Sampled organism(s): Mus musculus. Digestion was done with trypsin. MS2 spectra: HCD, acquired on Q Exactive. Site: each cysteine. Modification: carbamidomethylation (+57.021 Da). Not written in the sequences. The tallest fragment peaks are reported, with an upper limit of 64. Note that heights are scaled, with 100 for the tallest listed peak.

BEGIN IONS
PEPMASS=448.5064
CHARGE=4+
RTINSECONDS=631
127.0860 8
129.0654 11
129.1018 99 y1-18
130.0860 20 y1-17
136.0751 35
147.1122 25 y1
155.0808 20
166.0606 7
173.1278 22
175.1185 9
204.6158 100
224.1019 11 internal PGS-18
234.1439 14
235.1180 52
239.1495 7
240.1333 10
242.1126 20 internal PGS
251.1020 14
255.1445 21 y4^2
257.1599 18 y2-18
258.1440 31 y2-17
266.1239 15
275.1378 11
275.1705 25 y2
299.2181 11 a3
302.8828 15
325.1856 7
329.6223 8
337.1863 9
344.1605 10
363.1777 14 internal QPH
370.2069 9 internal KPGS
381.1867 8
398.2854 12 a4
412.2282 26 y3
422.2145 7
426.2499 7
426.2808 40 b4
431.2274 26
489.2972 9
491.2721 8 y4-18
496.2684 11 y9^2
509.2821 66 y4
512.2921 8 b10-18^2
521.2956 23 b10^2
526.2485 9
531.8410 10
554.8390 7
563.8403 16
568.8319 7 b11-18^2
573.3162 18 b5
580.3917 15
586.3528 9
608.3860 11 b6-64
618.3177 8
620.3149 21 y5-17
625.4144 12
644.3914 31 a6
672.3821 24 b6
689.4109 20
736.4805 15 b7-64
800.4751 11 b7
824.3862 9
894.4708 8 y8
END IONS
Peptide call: RGLVM[Oxidation]VKPGSIQPHQK
Confidence: 99%
Mods: oxidation on M5 | Monoisotopic mass: 1789.9985 Da | Share of listed intensity explained: 54% | Bonds covered: 10 of 15 | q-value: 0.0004 | From protein: Elongation factor Tu, mitochondrial (Tufm, Q8BFR5) | Organism: Mus musculus | Precursor neutral mass: 1789.996 Da | Order taken from the database: R1-V4, G9-S10, I11-Q12